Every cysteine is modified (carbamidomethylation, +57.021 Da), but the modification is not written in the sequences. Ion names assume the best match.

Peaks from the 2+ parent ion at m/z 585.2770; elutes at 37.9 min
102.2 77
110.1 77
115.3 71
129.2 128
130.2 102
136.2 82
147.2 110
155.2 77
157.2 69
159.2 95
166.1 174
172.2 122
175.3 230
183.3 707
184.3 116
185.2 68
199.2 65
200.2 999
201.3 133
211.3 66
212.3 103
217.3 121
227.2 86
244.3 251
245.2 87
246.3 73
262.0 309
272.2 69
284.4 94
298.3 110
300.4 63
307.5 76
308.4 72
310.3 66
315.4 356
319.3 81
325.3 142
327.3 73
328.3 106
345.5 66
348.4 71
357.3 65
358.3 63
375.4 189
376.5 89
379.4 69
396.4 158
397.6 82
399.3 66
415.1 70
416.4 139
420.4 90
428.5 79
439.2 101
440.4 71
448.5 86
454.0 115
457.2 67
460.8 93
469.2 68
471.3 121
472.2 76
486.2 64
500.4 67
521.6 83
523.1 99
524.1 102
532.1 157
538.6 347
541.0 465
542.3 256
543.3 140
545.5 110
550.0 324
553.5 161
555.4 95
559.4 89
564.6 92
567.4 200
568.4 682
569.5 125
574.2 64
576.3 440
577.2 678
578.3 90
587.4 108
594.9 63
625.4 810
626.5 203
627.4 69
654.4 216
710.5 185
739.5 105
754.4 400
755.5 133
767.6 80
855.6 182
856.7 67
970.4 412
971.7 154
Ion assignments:
175.3  y1 +R
262.0  y2 +S
375.4  y3 +L
538.6  y4 +Y
625.4  y5 +S
754.4  y6 +E
855.6  y7 +T
428.5  y7^2+
970.4  y8 +D
550.0  y9^2+ +Q
200.2  b2 +AQ
315.4  b3 +D
416.4  b4 +T
157.2  y1-H2O
244.3  y2-H2O
357.3  y3-H2O
183.3  b2-NH3
298.3  b3-NH3
399.3  b4-NH3
172.2  a2
576.3  p-H2O^2+
136.2  Imm-Y
626.5  y5 iso1
755.5  y6 iso1
856.7  y7 iso1
Ranked matches:
1. AQDTESYLSR - 99%
Formula: C48H76N14O20
Theoretical neutral mass: 1168.5360 Da
Intensity explained: 44%
Bond coverage: 9 of 9
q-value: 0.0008
Measured neutral mass: 1168.539 Da
Residues whose order the peaks leave open: none

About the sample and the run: The study's record names Homo sapiens and Mus musculus. Experimental condition: genotype: Abca4-/-Rdh8-/- double knockout; material: retina. Protein cleavage by trypsin. Instrument: Orbitrap Fusion Lumos (fragmentation by HCD). Fragment m/z values are accurate only to about 0.5.